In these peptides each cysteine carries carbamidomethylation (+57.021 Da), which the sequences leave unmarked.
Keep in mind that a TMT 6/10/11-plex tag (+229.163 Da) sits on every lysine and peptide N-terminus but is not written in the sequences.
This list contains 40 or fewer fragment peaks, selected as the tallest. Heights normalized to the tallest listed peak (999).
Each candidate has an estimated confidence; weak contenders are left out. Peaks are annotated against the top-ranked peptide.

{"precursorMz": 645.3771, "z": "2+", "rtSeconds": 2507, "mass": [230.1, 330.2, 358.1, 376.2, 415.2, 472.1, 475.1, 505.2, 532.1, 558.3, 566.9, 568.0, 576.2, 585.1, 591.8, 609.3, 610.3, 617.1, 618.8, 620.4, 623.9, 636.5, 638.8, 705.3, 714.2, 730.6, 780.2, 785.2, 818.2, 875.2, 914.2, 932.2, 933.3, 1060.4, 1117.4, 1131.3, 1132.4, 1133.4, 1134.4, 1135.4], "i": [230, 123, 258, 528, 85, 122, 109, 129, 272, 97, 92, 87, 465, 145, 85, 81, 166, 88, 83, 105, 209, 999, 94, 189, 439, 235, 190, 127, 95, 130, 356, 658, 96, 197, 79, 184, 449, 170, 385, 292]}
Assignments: 376.2 (y1 +K); 505.2 (y2 +E); 576.2 (y3 +A); 705.3 (y4 +E); 818.2 (y5 +L); 875.2 (y6 +G); 932.2 (y7 +G); 415.2 (b2 +QG); 472.1 (b3 +G); 585.1 (b4 +L); 714.2 (b5 +E); 785.2 (b6 +A); 914.2 (b7 +E); 358.1 (b1 or y1-H2O); 636.5 (precursor-H2O 2+); 933.3 (y7 iso1)
Potential peptides: {"QGGLEAEK": "secure"}
Mods: only the fixed ones; Molecular formula: C50[13C]8H98N12[15N]2O18; Calculated monoisotopic mass: 1288.7393 Da; Intensity explained: 54%; Bonds covered: 7 of 7; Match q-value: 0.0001; Protein: Adenomatous polyposis coli protein 2 (Apc2, Q9Z1K7); Protein positions: 816-823; Species: Mus musculus; Measured neutral mass: 1288.740 Da

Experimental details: This sample is of Mus musculus origin. The protease used was trypsin. Precursor fragmentation: CID. Fragment masses are of low resolution, good to about 0.5 m/z.